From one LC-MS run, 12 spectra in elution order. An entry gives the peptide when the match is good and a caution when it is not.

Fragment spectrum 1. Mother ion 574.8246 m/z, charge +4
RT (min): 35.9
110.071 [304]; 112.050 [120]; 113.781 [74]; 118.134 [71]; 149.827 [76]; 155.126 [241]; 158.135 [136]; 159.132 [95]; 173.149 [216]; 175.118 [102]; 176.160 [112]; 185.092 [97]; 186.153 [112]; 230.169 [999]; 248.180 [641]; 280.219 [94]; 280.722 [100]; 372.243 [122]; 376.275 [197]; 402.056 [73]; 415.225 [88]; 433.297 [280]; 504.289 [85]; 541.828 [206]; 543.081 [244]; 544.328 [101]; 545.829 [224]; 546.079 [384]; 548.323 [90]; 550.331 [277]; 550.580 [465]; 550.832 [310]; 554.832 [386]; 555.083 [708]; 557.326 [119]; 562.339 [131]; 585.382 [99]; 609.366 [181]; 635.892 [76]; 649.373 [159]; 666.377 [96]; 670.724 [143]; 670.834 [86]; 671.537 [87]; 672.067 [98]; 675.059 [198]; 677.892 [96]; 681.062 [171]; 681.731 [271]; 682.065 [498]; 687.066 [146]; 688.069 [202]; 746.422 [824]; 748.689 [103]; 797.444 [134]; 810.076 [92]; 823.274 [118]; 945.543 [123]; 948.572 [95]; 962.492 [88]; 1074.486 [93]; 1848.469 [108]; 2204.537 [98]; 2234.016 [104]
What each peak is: y1 +K[TMT6plex] (376.275), y2 +G (433.297), y3 +E (562.339), y4 +S (649.373), y5 +P (746.422), y7 2+ +NK[TMT6plex] (609.366), y8 2+ +H (677.892), y3-H2O (544.328), b3-H3PO4 2+ (372.243), b6-H3PO4 2+ (548.323), precursor-H3PO4 4+ (550.331), immonium H (110.071), whole tag (230.169), precursor-H3PO4 4+ isotope (550.580), precursor-H3PO4 4+ 2nd isotope (550.832)
First choice: [TMT6plex]-K[TMT6plex]SS[Phospho]THNK[TMT6plex]PSEGK[TMT6plex] (fair, 65%); or [TMT6plex]-K[TMT6plex]S[Phospho]STHNK[TMT6plex]PSEGK[TMT6plex] (speculative, 30%)
Same sequence; the site is what is uncertain.
Measured neutral mass: 2295.269 Da

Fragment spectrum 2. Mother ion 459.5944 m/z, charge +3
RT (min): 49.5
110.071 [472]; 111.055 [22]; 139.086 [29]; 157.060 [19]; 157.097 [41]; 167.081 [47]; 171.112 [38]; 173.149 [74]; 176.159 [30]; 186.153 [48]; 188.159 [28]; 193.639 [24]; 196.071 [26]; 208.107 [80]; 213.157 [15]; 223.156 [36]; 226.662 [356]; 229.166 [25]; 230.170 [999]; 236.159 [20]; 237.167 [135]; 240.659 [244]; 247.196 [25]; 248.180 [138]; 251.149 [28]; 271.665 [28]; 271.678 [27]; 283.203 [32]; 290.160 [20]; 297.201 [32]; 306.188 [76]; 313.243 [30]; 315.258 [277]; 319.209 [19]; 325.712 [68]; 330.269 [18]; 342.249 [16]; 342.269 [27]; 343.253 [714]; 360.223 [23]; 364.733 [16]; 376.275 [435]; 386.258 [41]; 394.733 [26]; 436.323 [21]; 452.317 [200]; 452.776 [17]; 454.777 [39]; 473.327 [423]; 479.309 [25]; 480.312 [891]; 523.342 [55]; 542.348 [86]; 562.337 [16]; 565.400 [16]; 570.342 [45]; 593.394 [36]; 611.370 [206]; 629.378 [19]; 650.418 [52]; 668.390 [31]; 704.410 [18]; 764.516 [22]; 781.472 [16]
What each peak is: y1 +K[TMT6plex] (376.275), y2 +P (473.327), y2 2+ (237.167), b1 +[TMT6plex]-I (343.253), b2 +H (480.312), b2 2+ (240.659), b3 +L (593.394), b3 2+ (297.201), b4 +G (650.418), b4 2+ (325.712), y3-H3PO4 (542.348), y3-H3PO4 2+ (271.678), y4-H3PO4 (629.378), b5-H2O 2+ (360.223), a1 (315.258), a2 (452.317), a3 (565.400), int LG (171.112), int HL-CO (223.156), int HL (251.149), immonium H (110.071), whole tag (230.170)
First choice: [TMT6plex]-IHLGSS[Phospho]PK[TMT6plex] (good, 85%); or [TMT6plex]-IHLGS[Phospho]SPK[TMT6plex] (speculative, 10%)
Same sequence; the site is what is uncertain.
Measured neutral mass: 1375.761 Da

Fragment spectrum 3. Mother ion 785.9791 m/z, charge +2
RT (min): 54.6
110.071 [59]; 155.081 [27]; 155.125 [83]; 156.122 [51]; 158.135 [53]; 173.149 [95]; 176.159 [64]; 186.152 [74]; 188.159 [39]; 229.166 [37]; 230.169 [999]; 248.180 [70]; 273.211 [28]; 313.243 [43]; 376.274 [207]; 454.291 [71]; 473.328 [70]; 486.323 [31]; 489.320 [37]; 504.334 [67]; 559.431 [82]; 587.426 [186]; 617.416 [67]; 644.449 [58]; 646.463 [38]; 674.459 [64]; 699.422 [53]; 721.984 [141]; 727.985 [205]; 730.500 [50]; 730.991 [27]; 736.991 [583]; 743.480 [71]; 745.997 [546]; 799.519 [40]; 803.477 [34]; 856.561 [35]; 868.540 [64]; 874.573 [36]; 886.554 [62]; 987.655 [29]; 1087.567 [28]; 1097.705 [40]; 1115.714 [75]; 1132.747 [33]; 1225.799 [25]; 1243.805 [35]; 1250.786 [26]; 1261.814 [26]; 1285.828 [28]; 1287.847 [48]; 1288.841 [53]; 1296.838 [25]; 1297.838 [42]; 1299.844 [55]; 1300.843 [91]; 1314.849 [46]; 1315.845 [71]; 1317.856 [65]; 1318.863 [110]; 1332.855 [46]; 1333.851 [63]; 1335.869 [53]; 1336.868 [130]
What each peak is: y1 +K[TMT6plex] (376.274), y2 +Q (504.334), y3 +L (617.416), y4 +L (730.500), b1 +[TMT6plex]-K[TMT6plex] (587.426), b2 +S (674.459), y2-H2O (486.323), y5-H3PO4 (799.519), y6-H3PO4 (886.554), b3-H3PO4 (743.480), b4-H3PO4 (856.561), b6-H3PO4 (1097.705), a1 (559.431), a2 (646.463), precursor-H3PO4 2+ (736.991), whole tag (230.169)
First choice: [TMT6plex]-K[TMT6plex]SS[Phospho]LLQK[TMT6plex] (firm, 99%)
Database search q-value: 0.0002 | Measured neutral mass: 1569.944 Da

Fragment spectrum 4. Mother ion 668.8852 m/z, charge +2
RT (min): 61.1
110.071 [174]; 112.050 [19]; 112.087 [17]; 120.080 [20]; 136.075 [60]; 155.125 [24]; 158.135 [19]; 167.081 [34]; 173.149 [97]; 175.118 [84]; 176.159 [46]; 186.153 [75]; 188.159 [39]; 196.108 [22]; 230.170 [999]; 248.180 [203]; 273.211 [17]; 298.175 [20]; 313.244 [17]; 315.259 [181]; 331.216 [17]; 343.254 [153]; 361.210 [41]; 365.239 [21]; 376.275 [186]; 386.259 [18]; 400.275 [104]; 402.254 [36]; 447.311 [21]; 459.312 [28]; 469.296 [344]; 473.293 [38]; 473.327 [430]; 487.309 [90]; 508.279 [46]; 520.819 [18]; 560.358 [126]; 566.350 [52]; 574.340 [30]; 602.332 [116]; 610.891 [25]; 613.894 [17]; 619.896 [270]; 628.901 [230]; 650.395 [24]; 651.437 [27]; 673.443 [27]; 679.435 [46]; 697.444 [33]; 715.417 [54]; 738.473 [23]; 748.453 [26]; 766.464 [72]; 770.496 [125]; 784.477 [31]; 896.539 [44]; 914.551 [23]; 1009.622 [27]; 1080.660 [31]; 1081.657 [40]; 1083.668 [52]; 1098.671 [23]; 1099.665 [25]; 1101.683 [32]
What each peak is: y1 +K[TMT6plex] (376.275), y2 +P (473.327), y3 +S (560.358), y4 +L (673.443), y5 +P (770.496), b1 +[TMT6plex]-I (343.254), b2 +G (400.275), y7-H3PO4 (896.539), b3-H3PO4 (469.296), b4-H3PO4 (566.350), b5-H3PO4 (679.435), b6-H3PO4 (766.464), a1 (315.259), precursor-H3PO4 2+ (619.896), int PLS (298.175), whole tag (230.170)
First choice: [TMT6plex]-IGS[Phospho]PLSPK[TMT6plex] (firm, 99%)
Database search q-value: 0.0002 | Measured neutral mass: 1335.756 Da

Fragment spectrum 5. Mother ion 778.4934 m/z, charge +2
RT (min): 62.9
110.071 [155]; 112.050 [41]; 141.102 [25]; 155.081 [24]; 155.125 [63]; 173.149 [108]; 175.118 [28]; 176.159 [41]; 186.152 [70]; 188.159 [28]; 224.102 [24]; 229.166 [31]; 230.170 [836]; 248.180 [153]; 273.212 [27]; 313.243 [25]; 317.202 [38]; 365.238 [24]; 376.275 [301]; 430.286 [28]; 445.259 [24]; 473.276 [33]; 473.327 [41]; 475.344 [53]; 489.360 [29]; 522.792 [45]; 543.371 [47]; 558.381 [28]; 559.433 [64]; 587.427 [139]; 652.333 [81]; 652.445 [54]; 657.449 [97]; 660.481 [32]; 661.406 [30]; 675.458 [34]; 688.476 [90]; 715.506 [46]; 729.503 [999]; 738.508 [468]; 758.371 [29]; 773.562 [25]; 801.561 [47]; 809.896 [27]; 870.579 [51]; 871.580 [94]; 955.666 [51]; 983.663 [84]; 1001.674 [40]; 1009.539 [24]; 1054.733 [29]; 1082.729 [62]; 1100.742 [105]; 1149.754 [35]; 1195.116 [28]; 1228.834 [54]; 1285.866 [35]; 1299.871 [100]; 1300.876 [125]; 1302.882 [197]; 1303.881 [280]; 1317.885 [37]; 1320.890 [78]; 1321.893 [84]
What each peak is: y1 +K[TMT6plex] (376.275), y2 +V (475.344), b1 +[TMT6plex]-K[TMT6plex] (587.427), b2 +T (688.476), b3 +L (801.561), y4-H3PO4 (657.449), y6-H3PO4 (871.580), b4-H3PO4 (870.579), b5-H3PO4 (983.663), b6-H3PO4 (1082.729), a1 (559.433), a2 (660.481), a3 (773.562), precursor-H3PO4 2+ (729.503), whole tag (230.170)
First choice: [TMT6plex]-K[TMT6plex]TLS[Phospho]LVK[TMT6plex] (firm, 99%)
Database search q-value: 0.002 | Measured neutral mass: 1554.972 Da

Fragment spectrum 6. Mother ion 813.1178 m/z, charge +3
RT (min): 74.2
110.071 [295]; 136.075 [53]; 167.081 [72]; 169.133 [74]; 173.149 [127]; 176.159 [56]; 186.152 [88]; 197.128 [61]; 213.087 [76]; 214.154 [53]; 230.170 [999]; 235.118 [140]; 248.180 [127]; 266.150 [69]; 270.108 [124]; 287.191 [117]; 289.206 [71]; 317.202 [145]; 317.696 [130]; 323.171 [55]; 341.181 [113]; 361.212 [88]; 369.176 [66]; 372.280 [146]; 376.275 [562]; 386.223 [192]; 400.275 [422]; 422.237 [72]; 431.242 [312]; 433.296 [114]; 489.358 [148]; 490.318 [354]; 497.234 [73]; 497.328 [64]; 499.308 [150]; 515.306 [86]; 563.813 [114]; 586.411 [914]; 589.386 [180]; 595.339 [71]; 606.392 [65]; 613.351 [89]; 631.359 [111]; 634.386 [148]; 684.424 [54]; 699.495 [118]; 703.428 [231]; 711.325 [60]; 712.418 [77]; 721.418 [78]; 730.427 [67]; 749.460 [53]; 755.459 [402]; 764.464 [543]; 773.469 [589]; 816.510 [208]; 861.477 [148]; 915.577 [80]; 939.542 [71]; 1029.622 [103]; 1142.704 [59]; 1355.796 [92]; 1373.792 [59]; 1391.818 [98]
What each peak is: y1 +K[TMT6plex] (376.275), y2 +L (489.358), y3 +P (586.411), y4 +I (699.495), b1 +[TMT6plex]-G (287.191), b2 +I (400.275), b3 +P (497.328), b4 +H (634.386), b4 2+ (317.696), b5 +S (721.418), b5 2+ (361.212), b7-H3PO4 (861.477), b7-H3PO4 2+ (431.242), a2 (372.280), a4 (606.392), int PDG (270.108), int PDGV (369.176), int PDGVQ (497.234), immonium H (110.071), whole tag (230.170)
First choice: [TMT6plex]-GIPHSAS[Phospho]PVSPDGVQIPLK[TMT6plex] (good, 90%)
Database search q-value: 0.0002 | Measured neutral mass: 2436.332 Da

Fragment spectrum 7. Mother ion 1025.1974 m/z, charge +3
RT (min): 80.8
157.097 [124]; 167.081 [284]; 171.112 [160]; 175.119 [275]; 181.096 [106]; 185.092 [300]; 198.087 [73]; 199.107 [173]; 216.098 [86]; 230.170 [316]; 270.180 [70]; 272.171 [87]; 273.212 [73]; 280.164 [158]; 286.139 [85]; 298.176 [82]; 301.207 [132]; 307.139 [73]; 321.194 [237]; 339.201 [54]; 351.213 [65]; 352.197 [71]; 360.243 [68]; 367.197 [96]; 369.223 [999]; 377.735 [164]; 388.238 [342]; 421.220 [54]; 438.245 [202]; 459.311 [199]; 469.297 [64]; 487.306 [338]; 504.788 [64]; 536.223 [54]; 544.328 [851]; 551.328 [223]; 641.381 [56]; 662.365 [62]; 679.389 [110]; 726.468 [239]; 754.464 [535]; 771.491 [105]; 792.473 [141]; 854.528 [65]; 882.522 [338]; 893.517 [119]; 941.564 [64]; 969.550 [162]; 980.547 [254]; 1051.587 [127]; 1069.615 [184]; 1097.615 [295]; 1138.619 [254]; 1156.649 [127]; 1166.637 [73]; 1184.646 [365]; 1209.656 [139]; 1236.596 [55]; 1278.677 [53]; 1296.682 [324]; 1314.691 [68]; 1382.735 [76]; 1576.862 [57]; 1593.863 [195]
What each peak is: y1 +R (175.119), y2 +P (272.171), y3 +P (369.223), y4 +S[Phospho] (536.223), y11 (1236.596), b1 +[TMT6plex]-A (301.207), b2 +S (388.238), b3 +V (487.306), b4 +G (544.328), b5 +P (641.381), b6 +L (754.464), b7 +Q (882.522), b8 +S (969.550), b10 +GA (1097.615), b11 +S (1184.646), b13 +PT (1382.735), y3-H2O (351.213), y3-NH3 (352.197), y4-H3PO4 (438.245), y5-H3PO4 (551.328), y6-H3PO4 (679.389), y7-H3PO4 (792.473), y8-H3PO4 (893.517), y9-H3PO4 (980.547), y10-H3PO4 (1051.587), y11-H3PO4 (1138.619), y12-H3PO4 (1209.656), y13-H3PO4 (1296.682), y16-H3PO4 (1593.863), b3-H2O (469.297), b11-H2O (1166.637), a1 (273.212), a2 (360.243), a3 (459.311), a6 (726.468), a7 (854.528), a8 (941.564), a10 (1069.615), a11 (1156.649), int VG (157.097), int SP-H2O (167.081), int PT-CO (171.112), int PT-H2O (181.096), int SP (185.092), int QS-H2O (198.087), int PT (199.107), int QS (216.098), int PSI-H2O (280.164), int SPT (286.139), int PSI (298.176), int PLQ (339.201), whole tag (230.170)
First choice: [TMT6plex]-ASVGPLQSGASPTPSISASASTLQLS[Phospho]PPR (firm, 99%)
Measured neutral mass: 3072.570 Da

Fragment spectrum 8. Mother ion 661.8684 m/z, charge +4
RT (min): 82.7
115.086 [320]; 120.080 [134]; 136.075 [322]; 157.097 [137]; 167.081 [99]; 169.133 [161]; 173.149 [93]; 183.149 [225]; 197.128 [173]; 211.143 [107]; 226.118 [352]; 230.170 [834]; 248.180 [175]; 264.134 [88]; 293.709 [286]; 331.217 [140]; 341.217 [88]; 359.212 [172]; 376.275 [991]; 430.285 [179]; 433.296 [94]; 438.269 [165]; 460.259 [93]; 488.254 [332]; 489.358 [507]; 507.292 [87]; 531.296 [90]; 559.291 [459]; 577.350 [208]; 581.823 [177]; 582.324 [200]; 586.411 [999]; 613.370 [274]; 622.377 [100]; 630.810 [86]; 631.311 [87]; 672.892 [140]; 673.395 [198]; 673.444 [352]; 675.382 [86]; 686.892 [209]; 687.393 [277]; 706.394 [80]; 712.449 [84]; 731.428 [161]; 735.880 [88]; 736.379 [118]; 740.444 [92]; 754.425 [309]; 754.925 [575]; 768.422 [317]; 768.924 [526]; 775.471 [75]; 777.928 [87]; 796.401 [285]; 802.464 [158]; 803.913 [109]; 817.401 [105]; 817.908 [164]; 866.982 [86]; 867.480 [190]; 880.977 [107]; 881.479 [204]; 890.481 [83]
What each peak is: y1 +K[TMT6plex] (376.275), y2 +L (489.358), y3 +P (586.411), y3 2+ (293.709), y4 +S (673.444), b1 +[TMT6plex]-E (359.212), b2 +E (488.254), b3 +A (559.291), b9 2+ (630.810), b11 2+ +PL (735.880), b6-H3PO4 (796.401), b9-H3PO4 2+ (581.823), b11-H3PO4 2+ (686.892), b12-H3PO4 2+ (768.422), b14-H3PO4 2+ (880.977), a1 (331.217), a2 (460.259), a3 (531.296), int PL-CO (183.149), int PL (211.143), int PQ (226.118), int PLRPLY (740.444), immonium Y (136.075), whole tag (230.170), b9-H3PO4 2+ isotope (582.324), b9 2+ isotope (631.311), b11-H3PO4 2+ isotope (687.393), b11 2+ isotope (736.379), b12-H3PO4 2+ isotope (768.924), b14-H3PO4 2+ isotope (881.479)
First choice: [TMT6plex]-EEAPAS[Phospho]PLRPLYPQISPLK[TMT6plex] (firm, 99%)
Measured neutral mass: 2643.444 Da

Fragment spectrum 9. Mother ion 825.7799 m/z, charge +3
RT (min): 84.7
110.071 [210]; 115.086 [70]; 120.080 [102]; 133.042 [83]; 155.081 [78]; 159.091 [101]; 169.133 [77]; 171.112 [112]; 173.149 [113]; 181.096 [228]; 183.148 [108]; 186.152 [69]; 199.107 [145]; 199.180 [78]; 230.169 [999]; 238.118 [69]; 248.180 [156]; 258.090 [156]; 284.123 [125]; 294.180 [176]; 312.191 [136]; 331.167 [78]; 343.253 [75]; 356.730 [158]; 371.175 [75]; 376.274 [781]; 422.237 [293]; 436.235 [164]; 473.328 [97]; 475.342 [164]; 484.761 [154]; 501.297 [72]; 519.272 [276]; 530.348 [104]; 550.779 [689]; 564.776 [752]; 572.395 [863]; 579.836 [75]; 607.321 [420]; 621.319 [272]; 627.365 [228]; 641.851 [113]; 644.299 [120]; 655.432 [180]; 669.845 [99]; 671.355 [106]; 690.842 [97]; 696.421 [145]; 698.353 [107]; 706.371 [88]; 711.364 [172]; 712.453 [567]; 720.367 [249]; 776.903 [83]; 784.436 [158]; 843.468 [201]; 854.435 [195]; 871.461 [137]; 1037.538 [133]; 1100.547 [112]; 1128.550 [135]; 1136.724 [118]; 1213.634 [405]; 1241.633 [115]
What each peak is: y1 +K[TMT6plex] (376.274), y2 +V (475.342), y3 +P (572.395), b2 +[TMT6plex]-DR (501.297), b3 2+ +C[Carbamidomethyl] (331.167), b5 +PL (871.461), b5 2+ (436.235), b6 2+ +P (484.761), b7 +C[Carbamidomethyl] (1128.550), b7 2+ (564.776), b8 +I (1241.633), b8 2+ (621.319), b9 2+ +P (669.845), b10 2+ +T (720.367), b11 2+ +L (776.903), y4-H3PO4 (655.432), y5-H3PO4 (712.453), y5-H3PO4 2+ (356.730), y9-H3PO4 (1136.724), b3-NH3 (644.299), b5-NH3 (854.435), b10-H2O 2+ (711.364), a5 (843.468), a7 (1100.547), a8 (1213.634), int IG (171.112), int PT-H2O (181.096), int PT (199.107), int C[Carbamidomethyl]P (258.090), int IPT-H2O (294.180), int IPT (312.191), int C[Carbamidomethyl]PL (371.175), immonium C(cam) (133.042), whole tag (230.169)
First choice: [TMT6plex]-DRC[Carbamidomethyl]PLPC[Carbamidomethyl]IPTLIGT[Phospho]PVK[TMT6plex] (firm, 99%)
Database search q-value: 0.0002 | Measured neutral mass: 2474.318 Da

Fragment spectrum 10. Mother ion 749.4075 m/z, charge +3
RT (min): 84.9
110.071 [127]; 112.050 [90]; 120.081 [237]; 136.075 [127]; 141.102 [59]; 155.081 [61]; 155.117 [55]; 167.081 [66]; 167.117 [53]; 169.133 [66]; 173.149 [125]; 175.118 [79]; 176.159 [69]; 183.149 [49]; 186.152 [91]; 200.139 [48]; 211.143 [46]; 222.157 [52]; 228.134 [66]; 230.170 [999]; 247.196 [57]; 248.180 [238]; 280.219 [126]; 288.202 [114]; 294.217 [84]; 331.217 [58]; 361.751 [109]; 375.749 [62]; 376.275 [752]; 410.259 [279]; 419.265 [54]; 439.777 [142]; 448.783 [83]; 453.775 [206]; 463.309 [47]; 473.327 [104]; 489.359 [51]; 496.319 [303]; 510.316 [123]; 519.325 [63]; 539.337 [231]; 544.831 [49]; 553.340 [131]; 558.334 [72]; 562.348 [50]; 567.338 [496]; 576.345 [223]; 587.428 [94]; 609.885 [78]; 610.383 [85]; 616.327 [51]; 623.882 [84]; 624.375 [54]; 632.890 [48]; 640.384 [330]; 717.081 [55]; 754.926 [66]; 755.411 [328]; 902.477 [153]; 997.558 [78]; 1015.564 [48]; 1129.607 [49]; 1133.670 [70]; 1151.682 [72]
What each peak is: y1 +K[TMT6plex] (376.275), y2 +Y (539.337), y3 +T (640.384), y4 +D (755.411), y5 +F (902.477), y6 +L (1015.564), y7 +N (1129.607), b1 +[TMT6plex]-K[TMT6plex] (587.428), b1 2+ (294.217), b2 2+ +Y (375.749), b6 2+ (616.327), y6-H2O (997.558), b3-H3PO4 2+ (410.259), b4-H3PO4 2+ (453.775), b5-H3PO4 2+ (510.316), b6-H3PO4 (1133.670), b6-H3PO4 2+ (567.338), b7-H3PO4 2+ (623.882), b9-H3PO4 2+ (754.926), int LN-CO (200.139), int LN (228.134), immonium F (120.081), immonium Y (136.075), whole tag (230.170)
First choice: [TMT6plex]-K[TMT6plex]YS[Phospho]SLNLFDTYK[TMT6plex] (tentative, 60%); or [TMT6plex]-K[TMT6plex]YSS[Phospho]LNLFDTYK[TMT6plex] (tentative, 40%)
Same sequence; the site is what is uncertain.
Measured neutral mass: 2245.201 Da

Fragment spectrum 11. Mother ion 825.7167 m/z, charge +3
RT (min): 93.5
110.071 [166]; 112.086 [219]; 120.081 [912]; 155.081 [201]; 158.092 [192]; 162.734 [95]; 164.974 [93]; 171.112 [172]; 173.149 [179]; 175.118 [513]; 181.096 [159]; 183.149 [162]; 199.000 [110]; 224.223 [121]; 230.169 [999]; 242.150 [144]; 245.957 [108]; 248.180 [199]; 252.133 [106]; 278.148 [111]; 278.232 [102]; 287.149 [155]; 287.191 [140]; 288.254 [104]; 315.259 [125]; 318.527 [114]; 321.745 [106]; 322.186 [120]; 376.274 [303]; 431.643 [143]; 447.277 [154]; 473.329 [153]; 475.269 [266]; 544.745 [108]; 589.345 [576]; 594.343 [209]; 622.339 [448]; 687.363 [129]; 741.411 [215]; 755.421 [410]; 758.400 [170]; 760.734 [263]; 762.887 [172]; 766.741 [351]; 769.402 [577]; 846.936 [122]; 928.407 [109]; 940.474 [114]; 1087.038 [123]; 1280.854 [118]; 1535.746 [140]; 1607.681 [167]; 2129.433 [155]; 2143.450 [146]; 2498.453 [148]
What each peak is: y1 +R (175.118), y2 +F (322.186), y5 +PGL (589.345), b1 +[TMT6plex]-G (287.191), b3 +TS (475.269), b4 +F (622.339), b5 +F (769.402), y1-NH3 (158.092), y7-H3PO4 (755.421), b13-H3PO4 2+ (762.887), a3 (447.277), a4 (594.343), a5 (741.411), immonium R-NH3 (112.086), immonium F (120.081), whole tag (230.169)
First choice: [TMT6plex]-GTSFFPTAGGFRS[Phospho]PS[Phospho]PGLFR (good, 85%)
Measured neutral mass: 2474.128 Da

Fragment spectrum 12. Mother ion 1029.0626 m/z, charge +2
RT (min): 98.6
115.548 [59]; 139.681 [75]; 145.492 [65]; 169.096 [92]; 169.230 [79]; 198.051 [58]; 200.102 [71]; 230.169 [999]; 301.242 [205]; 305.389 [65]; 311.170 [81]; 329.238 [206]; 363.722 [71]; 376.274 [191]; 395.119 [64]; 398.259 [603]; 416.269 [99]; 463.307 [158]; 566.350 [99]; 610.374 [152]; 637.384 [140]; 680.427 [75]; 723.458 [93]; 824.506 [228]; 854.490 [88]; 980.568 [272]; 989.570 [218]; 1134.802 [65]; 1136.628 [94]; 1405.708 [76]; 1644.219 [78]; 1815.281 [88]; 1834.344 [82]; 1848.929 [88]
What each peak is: y1 +K[TMT6plex] (376.274), y2 +S (463.307), y3 +F (610.374), y4 +L (723.458), y5 +T (824.506), b1 +[TMT6plex]-V (329.238), b2-H3PO4 (398.259), b4-H3PO4 (566.350), b5-H3PO4 (637.384), a1 (301.242), int PA (169.096), int AQ (200.102), int PAAA (311.170), whole tag (230.169)
First choice: [TMT6plex]-VS[Phospho]PAAAQLADTLFSK[TMT6plex] (firm, 99%)
Measured neutral mass: 2056.111 Da

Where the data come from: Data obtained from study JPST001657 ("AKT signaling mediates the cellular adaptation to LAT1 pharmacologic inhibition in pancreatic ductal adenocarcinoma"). The analysed material came from Homo sapiens. The protein sample was treated with trypsin for digestion. The peptides were measured on Q Exactive.